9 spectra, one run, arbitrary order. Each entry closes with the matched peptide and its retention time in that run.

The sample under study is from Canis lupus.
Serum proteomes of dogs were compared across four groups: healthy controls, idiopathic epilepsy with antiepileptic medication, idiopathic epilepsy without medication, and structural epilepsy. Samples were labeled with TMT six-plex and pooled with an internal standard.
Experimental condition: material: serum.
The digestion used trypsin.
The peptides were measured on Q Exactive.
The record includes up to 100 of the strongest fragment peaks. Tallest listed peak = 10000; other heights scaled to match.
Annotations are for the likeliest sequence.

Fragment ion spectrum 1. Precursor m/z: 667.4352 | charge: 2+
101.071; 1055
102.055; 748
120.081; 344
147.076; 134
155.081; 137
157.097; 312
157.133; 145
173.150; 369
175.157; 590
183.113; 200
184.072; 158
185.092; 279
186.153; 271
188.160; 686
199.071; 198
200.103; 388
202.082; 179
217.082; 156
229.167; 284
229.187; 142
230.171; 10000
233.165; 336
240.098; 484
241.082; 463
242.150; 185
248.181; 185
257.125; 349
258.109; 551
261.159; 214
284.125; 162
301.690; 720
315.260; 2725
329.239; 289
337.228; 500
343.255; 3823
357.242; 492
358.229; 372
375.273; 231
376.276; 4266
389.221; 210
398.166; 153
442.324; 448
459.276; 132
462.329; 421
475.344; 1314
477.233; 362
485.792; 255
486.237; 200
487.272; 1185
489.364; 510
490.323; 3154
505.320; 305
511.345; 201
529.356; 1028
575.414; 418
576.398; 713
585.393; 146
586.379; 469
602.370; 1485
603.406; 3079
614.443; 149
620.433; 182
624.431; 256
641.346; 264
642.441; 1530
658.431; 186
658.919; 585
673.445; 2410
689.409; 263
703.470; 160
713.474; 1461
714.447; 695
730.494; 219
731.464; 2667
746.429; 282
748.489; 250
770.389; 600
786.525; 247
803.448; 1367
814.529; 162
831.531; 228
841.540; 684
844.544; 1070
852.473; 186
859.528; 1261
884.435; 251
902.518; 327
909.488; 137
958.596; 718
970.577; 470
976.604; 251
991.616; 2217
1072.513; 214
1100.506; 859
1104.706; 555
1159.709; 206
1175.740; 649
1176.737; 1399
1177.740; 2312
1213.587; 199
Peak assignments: 376.276 [y1 +K[+229.1629]], 475.344 [y2 +V], 844.544 [y5 +IQQ], 991.616 [y6 +F], 343.255 [b1 +[+229.1629]-I], 490.323 [b2 +F], 603.406 [b3 +I], 731.464 [b4 +Q], 859.528 [b5 +Q], 958.596 [b6 +V], 586.379 [y3-NH3], 585.393 [b3-H2O], 714.447 [b4-NH3], 315.260 [a1], 462.329 [a2], 575.414 [a3], 703.470 [a4], 831.531 [a5], 658.431 [precursor-H2O^2], 658.919 [precursor-NH3^2], 389.221 [int. FIQ], 101.071 [immonium Q], 120.081 [immonium F], 230.171 [tag ion]
Best match: [+229.1629]-IFIQQVK[+229.1629]
Match probability: 95%
Other possibilities: -
Probable co-eluting peptide: [+229.1629]-VLSLAQEQVGGSPEK[+229.1629] (3+, m/z 667.39): 442.324 [b2], 505.320 [y2], 529.356 [b3], 602.370 [y3], 642.441 [b4], 713.474 [b5], 746.429 [y5], 803.448 [y6], 841.540 [b6], 902.518 [y7], 970.577 [b7]
Elution time: 73.0 minutes

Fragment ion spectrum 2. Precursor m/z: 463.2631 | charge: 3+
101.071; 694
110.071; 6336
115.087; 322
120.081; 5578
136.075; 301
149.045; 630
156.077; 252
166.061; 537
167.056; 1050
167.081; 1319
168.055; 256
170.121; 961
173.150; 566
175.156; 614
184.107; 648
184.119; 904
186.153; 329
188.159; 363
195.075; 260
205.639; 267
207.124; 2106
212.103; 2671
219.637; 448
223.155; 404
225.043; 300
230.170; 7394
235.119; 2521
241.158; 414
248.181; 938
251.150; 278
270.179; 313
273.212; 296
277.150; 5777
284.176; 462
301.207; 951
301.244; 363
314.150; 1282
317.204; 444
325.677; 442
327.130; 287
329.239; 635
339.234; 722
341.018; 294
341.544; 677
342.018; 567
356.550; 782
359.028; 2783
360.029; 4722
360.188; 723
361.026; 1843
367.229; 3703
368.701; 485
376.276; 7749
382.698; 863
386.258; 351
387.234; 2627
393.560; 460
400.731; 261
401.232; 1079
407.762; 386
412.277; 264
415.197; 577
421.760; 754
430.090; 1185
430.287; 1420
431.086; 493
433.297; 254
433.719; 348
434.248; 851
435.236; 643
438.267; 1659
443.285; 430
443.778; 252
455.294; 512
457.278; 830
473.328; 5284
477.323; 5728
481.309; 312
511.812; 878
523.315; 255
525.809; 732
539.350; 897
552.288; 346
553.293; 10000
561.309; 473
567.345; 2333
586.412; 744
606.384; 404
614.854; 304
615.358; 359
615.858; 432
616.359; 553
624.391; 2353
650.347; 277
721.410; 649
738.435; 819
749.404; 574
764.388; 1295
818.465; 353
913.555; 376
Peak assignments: 376.276 [y1 +K[+229.1629]], 477.323 [y2 +T], 624.391 [y3 +F], 738.435 [y4 +N], 367.229 [b1 +[+229.1629]-H], 184.119 [b1^2], 438.267 [b2 +A], 219.637 [b2^2], 553.293 [b3 +D], 277.150 [b3^2], 650.347 [b4 +P], 325.677 [b4^2], 764.388 [b5 +N], 382.698 [b5^2], 606.384 [y3-H2O], 721.410 [y4-NH3], 818.465 [y5-NH3], 339.234 [a1], 184.107 [int. PN-CO], 212.103 [int. PN], 327.130 [int. DPN], 110.071 [immonium H], 120.081 [immonium F], 230.170 [tag ion]
Best match: [+229.1629]-HADPNFTK[+229.1629]
Match probability: 99%
Other possibilities: -
Elution time: 45.1 minutes

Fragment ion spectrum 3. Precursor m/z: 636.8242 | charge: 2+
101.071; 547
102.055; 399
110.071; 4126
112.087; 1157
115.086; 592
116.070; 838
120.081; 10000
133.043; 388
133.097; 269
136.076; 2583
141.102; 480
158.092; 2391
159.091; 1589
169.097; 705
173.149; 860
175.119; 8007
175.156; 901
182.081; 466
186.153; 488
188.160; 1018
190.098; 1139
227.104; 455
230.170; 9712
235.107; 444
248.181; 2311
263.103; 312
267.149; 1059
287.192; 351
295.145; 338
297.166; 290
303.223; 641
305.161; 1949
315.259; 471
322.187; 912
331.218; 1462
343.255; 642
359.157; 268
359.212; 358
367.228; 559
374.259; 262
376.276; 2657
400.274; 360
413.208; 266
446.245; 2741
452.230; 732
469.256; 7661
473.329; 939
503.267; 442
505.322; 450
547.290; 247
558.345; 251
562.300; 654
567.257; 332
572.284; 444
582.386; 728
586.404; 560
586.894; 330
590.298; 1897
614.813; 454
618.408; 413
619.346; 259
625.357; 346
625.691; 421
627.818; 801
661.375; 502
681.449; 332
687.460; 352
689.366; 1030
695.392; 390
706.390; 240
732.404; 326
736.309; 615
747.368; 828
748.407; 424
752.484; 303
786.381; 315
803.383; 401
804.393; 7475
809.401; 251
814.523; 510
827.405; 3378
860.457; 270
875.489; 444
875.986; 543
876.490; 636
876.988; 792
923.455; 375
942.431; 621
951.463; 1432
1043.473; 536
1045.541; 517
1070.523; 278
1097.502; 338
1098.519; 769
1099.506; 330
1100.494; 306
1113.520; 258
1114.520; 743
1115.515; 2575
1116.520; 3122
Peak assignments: 175.119 [y1 +R], 322.187 [y2 +F], 469.256 [y3 +F], 827.405 [y7], 942.431 [y8 +D], 331.218 [b1 +[+229.1629]-T], 446.245 [b2 +D], 503.267 [b3 +G], 590.298 [b4 +S], 689.366 [b5 +V], 804.393 [b6 +D], 951.463 [b7 +F], 158.092 [y1-NH3], 305.161 [y2-NH3], 452.230 [y3-NH3], 567.257 [y4-NH3], 809.401 [y7-H2O], 572.284 [b4-H2O], 786.381 [b6-H2O], 303.223 [a1], 562.300 [a4], 661.375 [a5], 627.818 [precursor-H2O^2], 235.107 [int. DF-CO], 263.103 [int. DF], 267.149 [int. FF-CO], 295.145 [int. FF], 359.157 [int. DGSV], 112.087 [immonium R-NH3], 120.081 [immonium F], 230.170 [tag ion]
Best match: [+229.1629]-TDGSVDFFR
Match probability: 99%
Other possibilities: -
Elution time: 72.1 minutes

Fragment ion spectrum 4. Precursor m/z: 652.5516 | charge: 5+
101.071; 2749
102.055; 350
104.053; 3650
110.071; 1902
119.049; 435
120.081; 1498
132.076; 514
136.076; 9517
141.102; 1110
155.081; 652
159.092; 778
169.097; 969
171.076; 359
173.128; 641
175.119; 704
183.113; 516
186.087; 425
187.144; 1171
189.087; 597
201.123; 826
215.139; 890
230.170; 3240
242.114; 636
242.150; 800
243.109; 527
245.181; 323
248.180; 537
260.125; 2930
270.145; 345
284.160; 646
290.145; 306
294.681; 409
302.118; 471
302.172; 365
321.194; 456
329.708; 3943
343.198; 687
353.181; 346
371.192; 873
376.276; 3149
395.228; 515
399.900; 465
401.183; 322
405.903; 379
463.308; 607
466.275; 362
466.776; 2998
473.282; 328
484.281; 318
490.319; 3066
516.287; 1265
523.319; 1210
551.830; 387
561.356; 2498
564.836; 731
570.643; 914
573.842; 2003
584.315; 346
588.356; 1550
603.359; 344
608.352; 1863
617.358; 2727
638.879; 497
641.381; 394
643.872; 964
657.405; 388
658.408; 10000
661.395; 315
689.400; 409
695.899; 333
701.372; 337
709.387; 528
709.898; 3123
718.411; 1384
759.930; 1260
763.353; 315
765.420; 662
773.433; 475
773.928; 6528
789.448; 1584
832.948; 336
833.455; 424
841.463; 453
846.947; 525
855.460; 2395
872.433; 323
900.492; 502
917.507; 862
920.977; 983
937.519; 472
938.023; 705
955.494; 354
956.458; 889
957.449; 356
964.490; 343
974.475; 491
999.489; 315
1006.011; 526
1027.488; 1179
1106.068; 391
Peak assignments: 376.276 [y1 +K[+229.1629]], 490.319 [y2 +N], 561.356 [y3 +A], 658.408 [y4 +P], 329.708 [y4^2], 789.448 [y5 +M], 395.228 [y5^2], 917.507 [y6 +Q], 466.776 [b4^2], 523.319 [b5^2 +L], 573.842 [b6^2 +T], 617.358 [b7^2 +S], 709.898 [b9^2 +AN], 773.928 [b10^2 +Q], 855.460 [b11^2 +Y], 920.977 [b12^2 +M], 964.490 [b13^2 +S], 641.381 [y4-NH3], 321.194 [y4-NH3^2], 564.836 [b6-H2O^2], 608.352 [b7-H2O^2], 643.872 [b8-H2O^2], 765.420 [b10-NH3^2], 846.947 [b11-NH3^2], 955.494 [b13-H2O^2], 1006.011 [b14-H2O^2], 1106.068 [b16-H2O^2], 141.102 [int. PA-CO], 169.097 [int. PA], 171.076 [int. TS-H2O], 173.128 [int. TV-CO], 183.113 [int. TV-H2O], 186.087 [int. AN], 187.144 [int. LT-CO], 189.087 [int. TS], 201.123 [int. TV], 215.139 [int. LT], 242.114 [int. TSA-H2O], 242.150 [int. IQ], 243.109 [int. NQ], 260.125 [int. TSA], 284.160 [int. LTS-H2O], 302.172 [int. LTS], 343.198 [int. TIQ], 101.071 [immonium Q], 102.055 [immonium E], 104.053 [immonium M], 136.076 [immonium Y], 230.170 [tag ion]
Best match: [+229.1629]-EK[+229.1629]TDLTSANQYMSTVTIQMPANK[+229.1629]
Match probability: 99%
Other possibilities: -
Elution time: 77.6 minutes

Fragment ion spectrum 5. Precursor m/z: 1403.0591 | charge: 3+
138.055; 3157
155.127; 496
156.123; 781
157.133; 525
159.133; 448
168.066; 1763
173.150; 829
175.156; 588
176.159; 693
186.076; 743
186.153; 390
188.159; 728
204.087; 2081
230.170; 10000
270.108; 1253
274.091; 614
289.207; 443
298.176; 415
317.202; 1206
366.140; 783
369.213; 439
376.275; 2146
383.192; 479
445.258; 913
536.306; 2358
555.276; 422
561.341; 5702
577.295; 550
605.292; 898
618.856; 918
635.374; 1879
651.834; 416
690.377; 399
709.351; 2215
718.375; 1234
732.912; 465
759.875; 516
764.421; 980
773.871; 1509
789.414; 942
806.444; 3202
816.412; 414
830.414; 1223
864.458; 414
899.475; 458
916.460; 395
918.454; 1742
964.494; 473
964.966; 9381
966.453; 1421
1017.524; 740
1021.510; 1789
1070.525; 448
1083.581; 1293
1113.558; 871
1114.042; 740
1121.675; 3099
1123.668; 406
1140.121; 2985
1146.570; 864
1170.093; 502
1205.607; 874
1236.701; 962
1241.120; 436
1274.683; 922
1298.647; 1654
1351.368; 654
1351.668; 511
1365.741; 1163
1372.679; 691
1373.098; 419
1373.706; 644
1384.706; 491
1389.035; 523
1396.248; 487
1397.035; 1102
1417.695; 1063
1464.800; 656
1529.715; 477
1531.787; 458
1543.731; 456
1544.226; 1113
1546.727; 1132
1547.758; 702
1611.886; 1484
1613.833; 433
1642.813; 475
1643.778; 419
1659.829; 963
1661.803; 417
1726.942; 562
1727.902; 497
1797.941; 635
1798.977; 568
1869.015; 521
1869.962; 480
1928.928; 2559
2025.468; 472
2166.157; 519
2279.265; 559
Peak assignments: 376.275 [y1 +K[+229.1629]], 536.306 [y2 +C[+57.0215]], 635.374 [y3 +V], 764.421 [y4 +E], 1121.675 [y5 +K[+229.1629]], 561.341 [y5^2], 1236.701 [y6 +D], 618.856 [y6^2], 1365.741 [y7 +E], 1464.800 [y8 +V], 732.912 [y8^2], 1611.886 [y9 +F], 806.444 [y9^2], 1797.941 [y11 +AD], 899.475 [y11^2], 2166.157 [y15], 1083.581 [y15^2], 2279.265 [y16 +L], 1140.121 [y16^2], 1274.683 [y19^2 +PGD], 317.202 [b1 +[+229.1629]-S], 445.258 [b2 +Q], 605.292 [b3 +C[+57.0215]], 718.375 [b4 +L], 789.414 [b5 +A], 918.454 [b6 +E], 1017.524 [b7 +V], 1146.570 [b8 +E], 651.834 [b9^2 +R], 1417.695 [b10 +D], 709.351 [b10^2], 1546.727 [b11 +E], 773.871 [b11^2], 1659.829 [b12 +L], 830.414 [b12^2], 1928.928 [b15 +PGD], 964.966 [b15^2], 1021.510 [b16^2 +L], 1113.558 [b18^2 +PS], 1170.093 [b19^2 +L], 1205.607 [b20^2 +A], 1241.120 [b21^2 +A], 1298.647 [b22^2 +D], 1543.731 [b26^2], 1529.715 [b11-NH3], 1642.813 [b12-NH3], 289.207 [a1], 577.295 [a3], 690.377 [a4], 1397.035 [precursor-H2O^3], 270.108 [int. PGD], 298.176 [int. LPS], 369.213 [int. PSLA], 383.192 [int. LPGD], 555.276 [int. PSLAAD], 230.170 [tag ion], 1544.226 [b26^2+i]
Best match: [+229.1629]-SQC[+57.0215]LAEVERDELPGDLPSLAADFVEDK[+229.1629]EVC[+57.0215]K[+229.1629]
Match probability: 99%
Other possibilities: -
Elution time: 95.1 minutes

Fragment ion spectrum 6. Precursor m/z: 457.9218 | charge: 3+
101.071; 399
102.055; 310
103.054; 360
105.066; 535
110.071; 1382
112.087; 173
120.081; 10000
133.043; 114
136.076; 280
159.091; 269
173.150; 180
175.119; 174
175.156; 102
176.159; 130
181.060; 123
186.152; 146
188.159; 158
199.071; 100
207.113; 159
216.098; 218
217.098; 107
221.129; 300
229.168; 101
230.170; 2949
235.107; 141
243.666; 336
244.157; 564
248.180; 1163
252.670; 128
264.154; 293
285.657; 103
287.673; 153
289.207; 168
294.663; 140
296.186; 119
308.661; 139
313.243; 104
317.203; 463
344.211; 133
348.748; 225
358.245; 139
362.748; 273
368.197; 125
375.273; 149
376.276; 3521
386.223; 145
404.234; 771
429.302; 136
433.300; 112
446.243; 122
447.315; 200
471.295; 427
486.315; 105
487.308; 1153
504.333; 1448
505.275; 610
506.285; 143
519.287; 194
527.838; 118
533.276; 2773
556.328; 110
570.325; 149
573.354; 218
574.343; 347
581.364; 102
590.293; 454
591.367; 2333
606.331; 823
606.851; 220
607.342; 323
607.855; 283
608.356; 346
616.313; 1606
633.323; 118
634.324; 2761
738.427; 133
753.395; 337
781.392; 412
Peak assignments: 376.276 [y1 +K[+229.1629]], 504.333 [y2 +Q], 252.670 [y2^2], 591.367 [y3 +S], 296.186 [y3^2], 738.427 [y4 +F], 317.203 [b1 +[+229.1629]-S], 404.234 [b2 +S], 533.276 [b3 +E], 634.324 [b4 +T], 781.392 [b5 +F], 487.308 [y2-NH3], 244.157 [y2-NH3^2], 573.354 [y3-H2O], 574.343 [y3-NH3], 287.673 [y3-NH3^2], 386.223 [b2-H2O], 616.313 [b4-H2O], 289.207 [a1], 606.331 [a4], 753.395 [a5], 207.113 [int. FS-CO], 216.098 [int. SQ], 217.098 [int. FS-H2O], 235.107 [int. FS], 101.071 [immonium Q], 102.055 [immonium E], 120.081 [immonium F], 230.170 [tag ion]
Best match: [+229.1629]-SSETFSQK[+229.1629]
Match probability: 99%
Other possibilities: -
Elution time: 48.8 minutes

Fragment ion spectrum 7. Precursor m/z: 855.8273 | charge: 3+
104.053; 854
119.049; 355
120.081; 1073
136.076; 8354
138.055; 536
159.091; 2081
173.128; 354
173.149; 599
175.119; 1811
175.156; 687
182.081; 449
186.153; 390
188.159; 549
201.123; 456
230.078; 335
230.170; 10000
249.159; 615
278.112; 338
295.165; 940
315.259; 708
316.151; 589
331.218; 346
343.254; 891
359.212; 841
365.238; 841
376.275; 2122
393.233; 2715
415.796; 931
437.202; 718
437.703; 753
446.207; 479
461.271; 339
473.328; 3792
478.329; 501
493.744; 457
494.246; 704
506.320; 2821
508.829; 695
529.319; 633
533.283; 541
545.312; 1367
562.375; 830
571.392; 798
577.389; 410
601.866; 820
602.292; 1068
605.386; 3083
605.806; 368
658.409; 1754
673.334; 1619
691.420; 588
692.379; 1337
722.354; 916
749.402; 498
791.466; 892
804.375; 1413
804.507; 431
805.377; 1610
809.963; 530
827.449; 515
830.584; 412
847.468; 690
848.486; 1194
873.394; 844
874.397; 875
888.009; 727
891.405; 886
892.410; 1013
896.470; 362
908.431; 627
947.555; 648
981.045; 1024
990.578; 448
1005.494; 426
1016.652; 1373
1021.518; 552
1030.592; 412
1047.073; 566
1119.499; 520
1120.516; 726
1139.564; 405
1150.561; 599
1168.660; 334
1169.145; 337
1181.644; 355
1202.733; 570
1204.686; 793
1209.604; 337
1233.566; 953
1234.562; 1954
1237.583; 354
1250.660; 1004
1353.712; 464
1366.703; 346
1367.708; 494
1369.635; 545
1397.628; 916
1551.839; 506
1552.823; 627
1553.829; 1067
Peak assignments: 376.275 [y1 +K[+229.1629]], 473.328 [y2 +P], 830.584 [y3 +K[+229.1629]], 415.796 [y3^2], 1016.652 [y5 +GE], 508.829 [y5^2], 1202.733 [y6 +W], 601.866 [y6^2], 658.409 [y7^2 +L], 809.963 [y10^2 +STD], 888.009 [y12^2 +GV], 981.045 [y13^2 +W], 1030.592 [y14^2 +V], 393.233 [b1 +[+229.1629]-Y], 506.320 [b2 +L], 605.386 [b3 +V], 791.466 [b4 +W], 848.486 [b5 +G], 947.555 [b6 +V], 1250.660 [b9 +STD], 1047.073 [b14^2], 365.238 [a1], 577.389 [a3], 136.076 [immonium Y], 159.091 [immonium W], 230.170 [tag ion]
Best match: [+229.1629]-YLVWGVSTDLWGEK[+229.1629]PK[+229.1629]
Match probability: 99%
Other possibilities: -
Probable co-eluting peptide: [+229.1629]-LGEYGFQNALLVR (2+, m/z 854.98): 175.119 [y1], 529.319 [b3], 571.392 [y5], 692.379 [b4], 749.402 [b5], 896.470 [b6], 1209.604 [b9], 1366.703 [y12]
Elution time: 91.7 minutes

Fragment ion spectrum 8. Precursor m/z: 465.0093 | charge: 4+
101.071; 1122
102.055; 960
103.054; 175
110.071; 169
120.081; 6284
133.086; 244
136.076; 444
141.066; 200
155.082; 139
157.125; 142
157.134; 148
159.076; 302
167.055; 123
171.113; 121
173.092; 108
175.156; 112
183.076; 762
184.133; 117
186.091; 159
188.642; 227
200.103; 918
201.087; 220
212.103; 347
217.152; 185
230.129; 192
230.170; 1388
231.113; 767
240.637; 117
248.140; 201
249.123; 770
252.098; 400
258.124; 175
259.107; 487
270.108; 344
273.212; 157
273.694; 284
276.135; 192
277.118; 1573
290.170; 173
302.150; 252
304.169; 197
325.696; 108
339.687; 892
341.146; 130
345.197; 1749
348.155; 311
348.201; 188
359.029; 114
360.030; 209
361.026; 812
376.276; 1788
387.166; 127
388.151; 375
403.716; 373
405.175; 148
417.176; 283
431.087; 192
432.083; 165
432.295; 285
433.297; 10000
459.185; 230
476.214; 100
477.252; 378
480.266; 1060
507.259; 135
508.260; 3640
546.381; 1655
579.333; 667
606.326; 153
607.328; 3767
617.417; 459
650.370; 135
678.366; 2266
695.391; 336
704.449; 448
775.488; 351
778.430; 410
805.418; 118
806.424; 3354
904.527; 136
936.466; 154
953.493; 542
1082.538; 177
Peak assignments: 376.276 [y1 +K[+229.1629]], 188.642 [y1^2], 433.297 [y2 +G], 217.152 [y2^2], 546.381 [y3 +L], 273.694 [y3^2], 617.417 [y4 +A], 704.449 [y5 +S], 775.488 [y6 +A], 904.527 [y7 +E], 345.197 [b1 +[+229.1629]-D], 508.260 [b2 +Y], 607.328 [b3 +V], 678.366 [b4 +A], 806.424 [b5 +Q], 953.493 [b6 +F], 1082.538 [b7 +E], 936.466 [b6-NH3], 480.266 [a2], 579.333 [a3], 650.370 [a4], 778.430 [a5], 141.066 [int. AS-H2O], 159.076 [int. AS], 171.113 [int. VA], 173.092 [int. EA-CO], 183.076 [int. EA-H2O], 200.103 [int. AQ], 201.087 [int. EA], 248.140 [int. QF-CO], 249.123 [int. FE-CO], 259.107 [int. FE-H2O], 276.135 [int. QF], 277.118 [int. FE], 348.155 [int. FEA], 387.166 [int. QFE-H2O], 405.175 [int. QFE], 476.214 [int. AQFE], 101.071 [immonium Q], 102.055 [immonium E], 120.081 [immonium F], 136.076 [immonium Y], 230.170 [tag ion]
Best match: [+229.1629]-DYVAQFEASALGK[+229.1629]
Match probability: 99%
Other possibilities: -
Elution time: 87.5 minutes

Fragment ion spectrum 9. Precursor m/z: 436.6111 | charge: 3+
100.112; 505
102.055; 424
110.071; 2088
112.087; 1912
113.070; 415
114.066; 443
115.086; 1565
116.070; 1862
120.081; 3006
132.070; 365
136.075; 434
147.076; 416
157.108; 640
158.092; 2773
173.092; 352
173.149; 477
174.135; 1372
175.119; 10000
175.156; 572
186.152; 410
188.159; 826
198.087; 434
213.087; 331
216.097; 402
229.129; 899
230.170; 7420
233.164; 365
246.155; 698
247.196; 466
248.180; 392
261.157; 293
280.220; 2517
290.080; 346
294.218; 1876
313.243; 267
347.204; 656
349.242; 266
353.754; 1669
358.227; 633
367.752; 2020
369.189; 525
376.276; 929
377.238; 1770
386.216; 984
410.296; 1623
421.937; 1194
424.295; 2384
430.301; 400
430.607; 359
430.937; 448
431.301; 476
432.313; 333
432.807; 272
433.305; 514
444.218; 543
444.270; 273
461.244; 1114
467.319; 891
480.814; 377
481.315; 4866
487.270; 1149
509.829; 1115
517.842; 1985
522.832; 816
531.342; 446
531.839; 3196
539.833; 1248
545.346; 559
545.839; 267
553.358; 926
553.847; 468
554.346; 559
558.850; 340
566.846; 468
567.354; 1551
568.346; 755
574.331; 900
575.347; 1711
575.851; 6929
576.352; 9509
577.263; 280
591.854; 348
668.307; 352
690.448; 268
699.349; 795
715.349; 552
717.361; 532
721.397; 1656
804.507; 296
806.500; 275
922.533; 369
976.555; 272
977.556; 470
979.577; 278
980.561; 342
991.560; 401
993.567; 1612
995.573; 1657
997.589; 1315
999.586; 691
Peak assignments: 175.119 [y1 +R], 246.155 [y2 +A], 347.204 [y3 +T], 461.244 [y4 +N], 574.331 [y5 +L], 721.397 [y6 +F], 294.218 [b1^2 +[+229.1629]-K[+229.1629]], 367.752 [b2^2 +F], 424.295 [b3^2 +L], 481.315 [b4^2 +N], 531.839 [b5^2 +T], 567.354 [b6^2 +A], 157.108 [y1-H2O], 158.092 [y1-NH3], 229.129 [y2-NH3], 444.218 [y4-NH3], 522.832 [b5-H2O^2], 430.607 [precursor-H2O^3], 430.937 [precursor-NH3^3], 112.087 [immonium R-NH3], 120.081 [immonium F], 230.170 [tag ion]
Best match: [+229.1629]-K[+229.1629]FLNTAR
Match probability: 99%
Other possibilities: -
Elution time: 50.0 minutes